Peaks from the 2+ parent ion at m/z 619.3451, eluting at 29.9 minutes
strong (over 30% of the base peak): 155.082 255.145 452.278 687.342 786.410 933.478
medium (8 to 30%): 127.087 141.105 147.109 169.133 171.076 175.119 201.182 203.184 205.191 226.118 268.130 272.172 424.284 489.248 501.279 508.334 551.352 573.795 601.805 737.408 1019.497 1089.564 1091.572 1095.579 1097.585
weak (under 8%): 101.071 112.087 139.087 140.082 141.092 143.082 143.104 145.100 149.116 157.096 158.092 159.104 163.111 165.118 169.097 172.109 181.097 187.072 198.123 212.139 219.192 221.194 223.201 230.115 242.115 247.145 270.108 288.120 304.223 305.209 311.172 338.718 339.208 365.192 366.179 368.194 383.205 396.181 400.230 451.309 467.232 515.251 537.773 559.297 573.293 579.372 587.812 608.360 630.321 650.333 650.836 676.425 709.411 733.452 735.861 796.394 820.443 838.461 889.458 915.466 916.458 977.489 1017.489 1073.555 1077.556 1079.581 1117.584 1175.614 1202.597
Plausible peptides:
- [+304.2054]-FVGETQPR 99%
Theoretical neutral mass: 1236.6769 Da
Mass error: -1.0 ppm
Matched intensity: 30%
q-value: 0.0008
Annotation: 101.07 imm(Q), 112.09 imm(R-NH3), 158.09 y1-NH3+, 175.12 y1+, 255.15 y2-NH3+, 270.11 GET-H2O internal, 272.17 y2+, 288.12 GET internal, 383.21 y3-NH3+, 400.23 y3+, 424.28 a1+, 452.28 b1+, 501.28 y4+, 551.35 b2+, 630.32 y5+, 687.34 y6+, 737.41 b4+, 786.41 y7+, 820.44 b5-H2O+, 838.46 b5+

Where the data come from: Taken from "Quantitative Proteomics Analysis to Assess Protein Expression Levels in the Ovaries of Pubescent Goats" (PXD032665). The specimen is from Capra hircus. Recorded for this sample: strain: Anhui white goat; material: ovary; itraq mix: prepubertal and pubertal ovaries. Digestion of the proteins employed trypsin. MS instrument: Q Exactive HF.